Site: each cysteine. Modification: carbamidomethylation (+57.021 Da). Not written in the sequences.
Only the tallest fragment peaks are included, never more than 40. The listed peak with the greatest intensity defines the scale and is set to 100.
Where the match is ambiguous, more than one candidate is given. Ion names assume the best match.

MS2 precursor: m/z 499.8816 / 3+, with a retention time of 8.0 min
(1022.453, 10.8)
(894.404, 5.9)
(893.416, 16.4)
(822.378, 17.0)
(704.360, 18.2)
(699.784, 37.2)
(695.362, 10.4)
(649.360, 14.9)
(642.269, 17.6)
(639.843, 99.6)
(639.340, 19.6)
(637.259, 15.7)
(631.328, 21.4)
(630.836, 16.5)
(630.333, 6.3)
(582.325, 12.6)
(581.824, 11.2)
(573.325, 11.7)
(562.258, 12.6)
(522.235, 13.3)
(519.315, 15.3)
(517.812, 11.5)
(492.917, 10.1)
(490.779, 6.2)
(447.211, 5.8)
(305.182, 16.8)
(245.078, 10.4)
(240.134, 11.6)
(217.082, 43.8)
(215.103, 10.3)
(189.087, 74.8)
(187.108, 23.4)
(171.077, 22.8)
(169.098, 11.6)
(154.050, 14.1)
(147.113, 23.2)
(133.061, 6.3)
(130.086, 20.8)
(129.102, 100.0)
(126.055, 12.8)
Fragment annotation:
129.102  y1-H2O
130.086  y1-NH3
147.113  y1
187.108  a2
215.103  b2
447.211  y8^2+
522.235  y4
562.258  y10^2+
637.259  y5
642.269  y11^2+
699.784  y12^2+
822.378  y7
893.416  y8
1022.453  y9
Proposed peptide: VDCTEAGKDTCNK [0.99]
Formula: C57H96N18O25S2
Calculated monoisotopic mass: 1496.6235 Da
Precursor mass error: -0.4 ppm
Explained intensity: 39%
Cleavages seen: 9 of 12
Protein match: Protein disulfide-isomerase (A0A7M7G183)
Residues: 82-94
Protein's organism: Nasonia vitripennis
Order taken from the database: G7-K8, T10-N12

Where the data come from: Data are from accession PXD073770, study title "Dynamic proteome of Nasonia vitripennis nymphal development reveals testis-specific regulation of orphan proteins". The material is from Nasonia vitripennis. Enzyme: trypsin. The experiment used Q Exactive HF as its mass spectrometer.